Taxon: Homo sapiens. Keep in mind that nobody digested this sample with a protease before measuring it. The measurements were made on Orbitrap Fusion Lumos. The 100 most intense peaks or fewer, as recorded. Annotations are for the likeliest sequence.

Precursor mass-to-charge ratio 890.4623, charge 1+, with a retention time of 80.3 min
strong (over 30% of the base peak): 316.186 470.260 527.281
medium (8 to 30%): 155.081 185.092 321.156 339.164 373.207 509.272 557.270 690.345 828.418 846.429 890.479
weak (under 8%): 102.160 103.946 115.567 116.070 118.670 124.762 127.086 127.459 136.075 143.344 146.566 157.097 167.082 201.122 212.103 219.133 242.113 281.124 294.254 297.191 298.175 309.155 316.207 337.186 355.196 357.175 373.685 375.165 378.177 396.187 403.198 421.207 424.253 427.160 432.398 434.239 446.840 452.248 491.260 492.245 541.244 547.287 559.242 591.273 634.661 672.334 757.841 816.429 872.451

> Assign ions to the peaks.
y2 +SL = 219.133, y3 +P = 316.186, y4 +G = 373.207, y5 +P = 470.260, y6 +G = 527.281, y7 +Y = 690.345, b2 +LS = 201.122, b4 +YG = 421.207, b7 +PGP = 672.334, y3-H2O = 298.175, y4-H2O = 355.196, y5-H2O = 452.248, y6-H2O = 509.272, b4-H2O = 403.198, b6-H2O = 557.270, p-H2O = 872.451, int GP-CO = 127.086, int GP = 155.081, int PS-CO = 157.097, int PS-H2O = 167.082, int PS = 185.092, int GPG = 212.103, int GPS = 242.113, int GPGP = 309.155, int PGPS = 339.164, int YGPG = 375.165, immonium Y = 136.075

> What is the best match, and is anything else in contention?
LSYGPGPSL
Certainty: near certain, 99%
Runners-up: none found

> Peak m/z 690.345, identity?
The peak at m/z 690.345 belongs to y7, i.e. the last 7 residues (YGPGPSL), charge 1+.

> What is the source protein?
Protein PRRC2B (PRRC2B, Q5JSZ5), residues 193 to 201.